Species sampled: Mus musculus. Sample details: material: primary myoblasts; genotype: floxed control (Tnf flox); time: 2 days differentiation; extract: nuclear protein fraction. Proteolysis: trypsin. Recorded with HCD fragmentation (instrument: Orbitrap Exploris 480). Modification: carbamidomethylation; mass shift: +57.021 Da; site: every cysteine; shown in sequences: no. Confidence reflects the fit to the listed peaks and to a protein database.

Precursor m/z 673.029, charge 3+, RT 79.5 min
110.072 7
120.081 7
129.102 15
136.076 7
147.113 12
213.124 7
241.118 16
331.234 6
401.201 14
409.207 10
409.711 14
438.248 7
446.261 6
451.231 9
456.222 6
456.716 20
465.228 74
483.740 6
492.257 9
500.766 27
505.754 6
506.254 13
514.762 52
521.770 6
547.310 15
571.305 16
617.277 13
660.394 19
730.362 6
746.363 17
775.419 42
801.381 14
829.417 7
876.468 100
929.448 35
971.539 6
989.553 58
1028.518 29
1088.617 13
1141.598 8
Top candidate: KTAHSFEQVLTDITDAIK
P(correct): 99%
Chemical formula: C89H145N23O30
Intensity explained: 79%
Precursor neutral mass: 2016.065 Da
Order not shown by the fragments: K1-H4, S5-E7, A16-I17
Identified fragments:
110.072	Imm-H
120.081	Imm-F
129.102	y1-H2O
147.113	y1
213.124	b2-NH3
331.234	y3
401.201	b7++
438.248	b4
446.261	y4
456.222	b8-H2O++
456.716	b8-NH3++
465.228	b8++
505.754	b9-H2O++
506.254	b9-NH3++
514.762	b9++
547.310	y5
571.305	b10++
660.394	y6
775.419	y7
876.468	y8
929.448	b8
971.539	y9-H2O
989.553	y9
1028.518	b9
1088.617	y10
1141.598	b10